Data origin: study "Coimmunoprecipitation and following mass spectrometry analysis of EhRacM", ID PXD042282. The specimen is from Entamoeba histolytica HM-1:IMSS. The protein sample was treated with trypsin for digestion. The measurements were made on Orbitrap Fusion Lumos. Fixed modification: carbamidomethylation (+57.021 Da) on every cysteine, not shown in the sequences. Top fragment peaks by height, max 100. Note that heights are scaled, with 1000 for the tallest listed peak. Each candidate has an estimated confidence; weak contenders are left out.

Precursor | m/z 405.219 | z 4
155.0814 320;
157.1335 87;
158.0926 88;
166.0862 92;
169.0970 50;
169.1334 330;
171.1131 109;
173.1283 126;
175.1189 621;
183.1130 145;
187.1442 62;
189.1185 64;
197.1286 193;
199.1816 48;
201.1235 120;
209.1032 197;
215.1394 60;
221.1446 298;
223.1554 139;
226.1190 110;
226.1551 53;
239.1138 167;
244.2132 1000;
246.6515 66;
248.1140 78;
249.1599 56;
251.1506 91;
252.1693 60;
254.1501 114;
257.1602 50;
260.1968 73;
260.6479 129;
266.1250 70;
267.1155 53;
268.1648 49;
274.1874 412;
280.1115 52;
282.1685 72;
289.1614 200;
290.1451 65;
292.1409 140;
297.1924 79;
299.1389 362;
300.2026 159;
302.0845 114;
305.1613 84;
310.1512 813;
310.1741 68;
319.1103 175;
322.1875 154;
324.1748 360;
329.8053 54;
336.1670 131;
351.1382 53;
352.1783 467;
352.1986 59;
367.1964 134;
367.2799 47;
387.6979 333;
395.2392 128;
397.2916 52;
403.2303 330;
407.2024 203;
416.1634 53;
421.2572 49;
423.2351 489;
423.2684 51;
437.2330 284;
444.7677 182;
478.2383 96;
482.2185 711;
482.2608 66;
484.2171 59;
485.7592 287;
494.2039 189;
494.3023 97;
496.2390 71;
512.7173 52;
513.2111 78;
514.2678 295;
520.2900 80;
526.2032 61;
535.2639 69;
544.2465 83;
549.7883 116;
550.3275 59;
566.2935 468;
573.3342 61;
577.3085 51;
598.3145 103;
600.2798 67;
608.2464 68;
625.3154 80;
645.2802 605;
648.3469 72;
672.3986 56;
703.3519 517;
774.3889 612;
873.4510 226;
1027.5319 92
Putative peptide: ATHIPAGPVAHYEVR
Match probability: 0.99
Other possibilities: -
Calculated monoisotopic mass: 1616.8423 Da
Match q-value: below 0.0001
From protein: Acyl-CoA synthetase, putative (EHI_135740, C4M964)
Residues whose order the peaks leave open: A1-H3
Assignments:
155.08 b2-H2O
158.09 y1-NH3
169.10 internal PA
169.13 internal PV-CO
171.11 internal VA
175.12 y1
197.13 internal PV
209.10 internal AH
223.16 internal HI-CO
226.12 internal PAG
239.11 internal TH
251.15 internal HI
254.15 internal GPV
257.16 y2-NH3
260.65 b5 2+
268.16 internal PVA
274.19 y2
292.14 b3-H2O
310.15 b3
324.17 y8 3+
352.18 y5 2+
352.20 internal THI
387.70 y6 2+
395.24 a4
403.23 y3
423.24 b4
437.23 y7 2+
485.76 y8 2+
514.27 y9 2+
520.29 b5
549.79 y10 2+
566.29 y4
598.31 y11 2+
648.35 b7
703.35 y5
774.39 y6
873.45 y7
1027.53 y9